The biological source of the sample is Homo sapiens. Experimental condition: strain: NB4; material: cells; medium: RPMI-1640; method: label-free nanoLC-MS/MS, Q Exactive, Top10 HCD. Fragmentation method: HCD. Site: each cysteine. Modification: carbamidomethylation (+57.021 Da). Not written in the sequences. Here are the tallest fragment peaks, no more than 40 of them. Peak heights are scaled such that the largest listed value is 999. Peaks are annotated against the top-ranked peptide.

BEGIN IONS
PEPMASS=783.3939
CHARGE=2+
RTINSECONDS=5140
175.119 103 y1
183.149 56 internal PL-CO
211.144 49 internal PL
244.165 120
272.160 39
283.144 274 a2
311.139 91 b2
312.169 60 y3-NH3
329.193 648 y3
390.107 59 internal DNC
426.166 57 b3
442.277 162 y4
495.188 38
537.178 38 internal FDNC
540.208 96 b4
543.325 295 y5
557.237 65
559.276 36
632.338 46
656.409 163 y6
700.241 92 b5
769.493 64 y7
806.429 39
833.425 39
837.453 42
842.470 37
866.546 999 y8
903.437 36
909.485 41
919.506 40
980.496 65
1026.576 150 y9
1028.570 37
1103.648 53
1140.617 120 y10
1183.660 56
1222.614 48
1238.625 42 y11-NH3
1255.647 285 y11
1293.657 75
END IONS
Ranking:
- YFDNCPLLTIPGR (prob. 99%)
Chemical formula: C71H108N18O20S
Precursor error: +1.6 ppm
From protein: ATP-dependent RNA helicase DHX15 (DHX15, O43143)
Organism: Homo sapiens
Stretches of unproven order: Y1-F2, P11-G12